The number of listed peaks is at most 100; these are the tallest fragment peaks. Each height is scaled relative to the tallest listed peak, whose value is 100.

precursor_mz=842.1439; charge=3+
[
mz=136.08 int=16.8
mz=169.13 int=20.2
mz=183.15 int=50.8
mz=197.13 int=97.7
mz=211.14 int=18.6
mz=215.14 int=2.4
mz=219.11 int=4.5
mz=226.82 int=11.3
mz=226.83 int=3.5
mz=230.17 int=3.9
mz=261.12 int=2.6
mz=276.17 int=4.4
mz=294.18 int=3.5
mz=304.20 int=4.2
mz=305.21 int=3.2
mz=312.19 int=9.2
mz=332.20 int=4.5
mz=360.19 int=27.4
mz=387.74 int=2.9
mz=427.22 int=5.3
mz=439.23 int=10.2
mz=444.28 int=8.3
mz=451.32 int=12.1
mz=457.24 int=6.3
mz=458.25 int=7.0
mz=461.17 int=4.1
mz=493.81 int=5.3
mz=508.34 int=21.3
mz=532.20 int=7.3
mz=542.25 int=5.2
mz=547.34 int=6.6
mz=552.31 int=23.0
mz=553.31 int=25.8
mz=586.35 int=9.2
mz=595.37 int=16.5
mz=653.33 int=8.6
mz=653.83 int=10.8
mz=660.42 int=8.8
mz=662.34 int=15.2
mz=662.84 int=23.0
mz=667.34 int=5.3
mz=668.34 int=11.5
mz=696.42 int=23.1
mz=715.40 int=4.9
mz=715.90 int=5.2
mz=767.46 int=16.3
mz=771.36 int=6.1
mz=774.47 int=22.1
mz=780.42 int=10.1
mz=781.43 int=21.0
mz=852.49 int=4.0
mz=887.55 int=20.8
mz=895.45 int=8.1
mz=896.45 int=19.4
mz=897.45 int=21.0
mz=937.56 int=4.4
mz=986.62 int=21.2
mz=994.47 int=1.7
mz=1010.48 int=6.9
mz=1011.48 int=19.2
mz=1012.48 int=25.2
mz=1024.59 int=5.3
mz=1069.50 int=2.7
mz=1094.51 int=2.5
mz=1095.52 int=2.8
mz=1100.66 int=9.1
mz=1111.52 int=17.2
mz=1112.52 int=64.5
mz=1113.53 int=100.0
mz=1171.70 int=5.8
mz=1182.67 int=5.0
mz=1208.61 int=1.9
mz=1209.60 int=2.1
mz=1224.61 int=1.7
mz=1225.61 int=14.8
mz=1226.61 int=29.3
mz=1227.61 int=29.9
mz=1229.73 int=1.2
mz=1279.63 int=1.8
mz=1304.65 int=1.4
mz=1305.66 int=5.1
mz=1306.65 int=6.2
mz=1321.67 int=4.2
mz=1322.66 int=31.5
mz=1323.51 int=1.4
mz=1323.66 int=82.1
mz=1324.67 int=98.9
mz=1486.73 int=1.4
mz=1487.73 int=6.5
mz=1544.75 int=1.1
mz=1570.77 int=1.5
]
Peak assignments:
- 451.32: y1 +K(tmtpro)
- 508.34: y2 +G
- 595.37: y3 +S
- 696.42: y4 +T
- 767.46: y5 +A
- 937.56: y7 +GL
- 1024.59: y8 +S
- 1182.67: y10 +SA
- 547.34: b2 +(tmtpro)-T(fo)I
- 660.42: b3 +L
- 774.47: b4 +N
- 887.55: b5 +L
- 986.62: b6 +V
- 1100.66: b7 +N
- 1171.70: b8 +A
- 305.21: whole tag
Top hit: (tmtpro)-T(fo)ILNLVNAGNSASGLATSGK(tmtpro)
Probability correct: 40%

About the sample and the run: Digest: trypsin. Recorded on Orbitrap Fusion Lumos.